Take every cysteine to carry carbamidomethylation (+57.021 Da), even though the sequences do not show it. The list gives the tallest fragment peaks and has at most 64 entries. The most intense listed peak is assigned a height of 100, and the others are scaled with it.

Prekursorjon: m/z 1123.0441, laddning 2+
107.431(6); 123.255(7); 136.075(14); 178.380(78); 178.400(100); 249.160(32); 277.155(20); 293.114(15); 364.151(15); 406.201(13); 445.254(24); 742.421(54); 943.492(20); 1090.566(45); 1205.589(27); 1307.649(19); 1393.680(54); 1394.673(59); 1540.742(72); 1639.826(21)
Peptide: LYEAEVFSTDFSNPSIAQAR (0.99)
PTMs: none | Chemical formula: C100H149N25O34 | Calculated mass: 2244.0699 Da | Precursor error: +1.7 ppm | Share of listed intensity explained: 70% | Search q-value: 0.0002 | Protein: Serpin A9 (SERPINA9, Q86WD7) | Position in protein: 155-174 | Taxon: Homo sapiens | Measured neutral mass: 2244.074 Da | Order not fixed by the main ion series: L1-Y2, A4-E5, S8-T9, S12-N13, P14-I16, A17-R20
Matched peaks: 1540.742 y14, 1394.673 y13 isotope, 742.421 y7, 1393.680 y13, 1090.566 y10, 249.160 a2, 1205.589 y11, 445.254 y4, 1639.826 y15, 277.155 b2, 943.492 y9, 364.151 int(YEA), 293.114 int(YE), 136.075 imm(Y), 406.201 b3

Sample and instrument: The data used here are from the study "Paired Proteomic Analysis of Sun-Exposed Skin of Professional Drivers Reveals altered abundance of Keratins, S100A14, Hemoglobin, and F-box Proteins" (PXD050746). The origin of the sample is Homo sapiens. Sample details: material: facial skin (microdermabrasion sample). Peptides were generated by digestion with trypsin. Acquisition details: instrument Orbitrap Fusion Lumos, fragmentation HCD.